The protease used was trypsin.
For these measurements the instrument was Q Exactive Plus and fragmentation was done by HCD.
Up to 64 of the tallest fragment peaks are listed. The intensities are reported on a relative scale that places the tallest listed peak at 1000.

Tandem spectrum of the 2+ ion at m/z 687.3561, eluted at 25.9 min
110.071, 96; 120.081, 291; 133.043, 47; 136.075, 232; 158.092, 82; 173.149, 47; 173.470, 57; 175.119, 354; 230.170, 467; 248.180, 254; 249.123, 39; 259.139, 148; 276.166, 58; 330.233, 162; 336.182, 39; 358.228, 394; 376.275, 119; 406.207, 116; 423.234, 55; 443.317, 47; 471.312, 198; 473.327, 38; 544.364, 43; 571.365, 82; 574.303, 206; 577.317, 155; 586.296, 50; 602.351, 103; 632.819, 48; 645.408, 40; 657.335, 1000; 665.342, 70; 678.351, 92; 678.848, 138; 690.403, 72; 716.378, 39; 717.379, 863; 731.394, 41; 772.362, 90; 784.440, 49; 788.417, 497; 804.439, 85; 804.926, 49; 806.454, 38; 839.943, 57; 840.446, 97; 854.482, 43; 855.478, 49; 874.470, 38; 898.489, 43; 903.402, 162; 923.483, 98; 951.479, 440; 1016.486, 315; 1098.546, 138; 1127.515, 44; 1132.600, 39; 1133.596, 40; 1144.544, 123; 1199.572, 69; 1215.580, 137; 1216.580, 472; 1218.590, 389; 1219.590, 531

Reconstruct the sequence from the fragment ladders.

Neutral precursor mass: 1372.698 Da, from m/z 687.3561 at charge 2+.

Reading from the C-terminal end, the y series starts at water plus a proton (19.018):
y1 175.119: +156.101 = R
y2 276.166: +101.047 = T
y3 423.234: +147.068 = F
y4 586.296: +163.062 = Y
y5 657.335: +71.039 = A
y6 772.362: +115.027 = D
y7 903.402: +131.040 = M
y8 1016.486: +113.084 = L/I
Remaining mass between the last y ion and MH+: 357.22 = Q with the terminal +229.16

b ions read from the N-terminal end; the starting point is a proton (1.007):
b1 358.228: +357.221 = Q with the terminal +229.16
b2 471.312: +113.084 = L/I
b3 602.351: +131.039 = M
b4 717.379: +115.028 = D
b5 788.417: +71.038 = A
b6 951.479: +163.062 = Y
b7 1098.546: +147.067 = F
Remaining mass between the last b ion and MH+ - H2O: 257.15 = a gap that fits R + T (order open)

Result: [+229.1629]-QLMDAYFTR, 1372.701 Da (calculated). These steps cannot tell L from I.

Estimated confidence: 0.99
Peak annotations:
  657.335 y5
  717.379 b4
  788.417 b5
  230.170 whole tag
  951.479 b6
  358.228 b1
  175.119 y1
  1016.486 y8
  120.081 F immonium
  136.075 Y immonium
  471.312 b2
  903.402 y7
  330.233 a1
  259.139 y2-NH3
  678.848 precursor-NH3^2
  1098.546 b7
  406.207 y3-NH3
  602.351 b3
  923.483 a6
  678.351 precursor-H2O^2
  772.362 y6
  158.092 y1-NH3
  276.166 y2
  423.234 y3
  586.296 y4
  443.317 a2
  249.123 internal FT